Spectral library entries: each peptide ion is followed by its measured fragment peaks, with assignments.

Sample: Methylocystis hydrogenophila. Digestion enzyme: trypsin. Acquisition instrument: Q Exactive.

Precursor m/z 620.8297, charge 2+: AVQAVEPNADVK
86.097 53
101.071 46 immonium Q
129.102 11 y1-H2O
143.118 58 a2
147.113 13 y1
169.061 14
171.113 32 b2
175.119 20
187.071 31
200.103 10
201.124 11
229.118 13
246.181 16 y2
254.150 19
282.145 29 b3-NH3
299.172 53 b3
351.166 12
361.178 17
370.209 30 b4
397.172 35
398.167 16 int(PNAD)
414.203 24
415.183 26
471.717 31
498.242 66
526.772 33 y10-H2O^2+
528.262 18
556.770 19
603.277 17
612.286 70
613.269 30
643.341 67 y6
714.316 100
754.375 16 y7-H2O
772.382 30 y7
827.401 38
871.454 33 y8
942.446 67
943.489 14
1053.524 11 y10-NH3
How sure: 99%

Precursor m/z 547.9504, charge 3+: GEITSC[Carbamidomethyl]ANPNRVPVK
124.040 8
129.102 7 y1-H2O
130.086 11 y1-NH3
133.043 9 immonium C(cam)
136.076 7
141.066 28
147.113 19 y1
159.076 41 a2
169.134 6 int(VP-CO)
187.071 42 b2
187.144 10 int(IT-CO)
193.097 10
197.128 12 int(VP)
215.139 13 int(IT)
221.092 5
248.070 5 int(SC[Carbamidomethyl])
274.188 14
300.155 6 b3
343.234 29 y3
346.118 5 int(C[Carbamidomethyl]AN)
405.253 4 y7^2+
497.794 6 y9^2+
577.808 19 y10^2+
621.325 57 y11^2+
662.842 5 y12-H2O^2+
671.848 100 y12^2+
676.845 4
724.362 5
725.363 6
726.367 7
728.390 43 y13^2+
792.470 4 y7-NH3
809.503 30 y7
810.495 14
899.411 6
923.542 11 y8
994.576 10 y9
1000.464 10
1113.544 7
1196.584 5
How sure: 99%

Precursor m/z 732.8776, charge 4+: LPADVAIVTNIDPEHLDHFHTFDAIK
211.144 11 b2
216.098 10 int(TN)
284.125 30 int(PAD)
286.140 16 int(ADV)
297.192 12
325.187 13
331.234 13 y3
355.199 9
357.178 9 int(ADVA)
383.192 18 int(PADV)
397.208 15 b4
454.230 28 int(PADVA)
496.278 10 b5
542.284 11
542.779 15
567.315 46 b6
569.615 18 y14^3+
666.388 15
680.399 35 b7
694.376 12 y6
724.317 14
740.870 16 y12^2+
779.476 11
831.443 11 y7
845.412 11 y14-NH3^2+
853.918 100 y14^2+
862.508 10 b9-H2O
876.412 10
911.432 34 y15^2+
967.977 11 y16^2+
968.474 17 y16^2+ 13C
971.523 15
978.505 23 y8
1024.997 19 y17^2+
1028.542 39
1075.520 27 y18^2+
1115.553 15
1125.055 13 y19^2+
1141.627 14
1230.584 9 y10
How sure: 99%